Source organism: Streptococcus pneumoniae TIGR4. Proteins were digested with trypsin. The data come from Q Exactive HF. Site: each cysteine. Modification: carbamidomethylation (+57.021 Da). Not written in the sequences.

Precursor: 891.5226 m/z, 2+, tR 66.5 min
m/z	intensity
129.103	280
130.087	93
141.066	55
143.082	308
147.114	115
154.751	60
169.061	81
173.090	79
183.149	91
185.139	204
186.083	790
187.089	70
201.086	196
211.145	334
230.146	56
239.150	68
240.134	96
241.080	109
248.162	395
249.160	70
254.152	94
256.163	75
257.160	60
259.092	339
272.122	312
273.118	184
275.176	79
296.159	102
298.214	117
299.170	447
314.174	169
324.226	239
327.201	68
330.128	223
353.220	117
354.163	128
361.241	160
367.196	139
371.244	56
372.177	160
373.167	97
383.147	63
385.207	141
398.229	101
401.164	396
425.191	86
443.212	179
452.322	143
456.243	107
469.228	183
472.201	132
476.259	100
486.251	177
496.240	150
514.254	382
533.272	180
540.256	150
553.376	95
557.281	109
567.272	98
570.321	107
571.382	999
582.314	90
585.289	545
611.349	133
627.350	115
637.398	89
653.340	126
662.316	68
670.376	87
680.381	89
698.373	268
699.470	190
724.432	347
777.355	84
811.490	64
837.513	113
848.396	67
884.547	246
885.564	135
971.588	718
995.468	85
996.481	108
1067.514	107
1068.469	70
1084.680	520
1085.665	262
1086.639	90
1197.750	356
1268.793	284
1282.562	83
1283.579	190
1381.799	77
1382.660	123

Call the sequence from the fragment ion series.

The precursor is at m/z 891.5226, its charge is 2+, and its neutral mass is 1781.031 Da.

In the y series, reading runs from the C-terminus and begins at water plus a proton (19.018):
y1 147.114: +128.096 = K
y2 248.162: +101.048 = T
y3 361.241: +113.079 = L/I
y5 571.382: +210.141 = tentatively L/I + P, order unknown
y6 699.470: +128.088 = K
y8 884.547: +185.077 = tentatively A + N, or G + Q, order unknown
y9 971.588: +87.041 = S
y10 1084.680: +113.092 = L/I
y11 1197.750: +113.070 = L/I
y12 1268.793: +71.043 = A
The gap from the last y ion to the whole peptide (MH+) is 513.24, which corresponds to a gap, left open

In the b series, reading runs from the N-terminus and begins at a proton (1.007):
b2 143.082: +142.075 = a gap consistent with A + A
b3 272.122: +129.040 = E
b4 401.164: +129.042 = E
b5 514.254: +113.090 = L/I
b6 585.289: +71.035 = A
b7 698.373: +113.084 = L/I

Putting the steps together: <gap 142.075>EELALLS<gap 185.077>K<gap 210.141>LTK. This is not a full sequence. Read L as L or I.

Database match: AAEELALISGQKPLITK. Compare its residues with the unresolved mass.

AA weighs 142.074, for the gap of 142.075.
GQ weighs 185.080, for the gap of 185.077.
PL weighs 210.137, for the gap of 210.141.
The whole peptide comes to 1781.030 Da, against 1781.031 measured.

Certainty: 0.99
Peak annotations: 147.114 -> y1 +K, 248.162 -> y2 +T, 361.241 -> y3 +I, 571.382 -> y5 +PL, 699.470 -> y6 +K, 884.547 -> y8 +GQ, 971.588 -> y9 +S, 1084.680 -> y10 +I, 1197.750 -> y11 +L, 1268.793 -> y12 +A, 143.082 -> b2 +AA, 272.122 -> b3 +E, 401.164 -> b4 +E, 514.254 -> b5 +L, 585.289 -> b6 +A, 698.373 -> b7 +L, 129.103 -> y1-H2O, 130.087 -> y1-NH3, 230.146 -> y2-H2O, 553.376 -> y5-H2O, 811.490 -> y15-H2O²⁺, 496.240 -> b5-H2O, 567.272 -> b6-H2O, 670.376 -> a7, 273.118 -> internal SGQ, 296.159 -> internal ELA-H2O, 298.214 -> internal LAL, 314.174 -> internal ELA, 324.226 -> internal PLI, 330.128 -> internal AEE, 372.177 -> internal EEL, 443.212 -> internal AEEL, 452.322 -> internal KPLI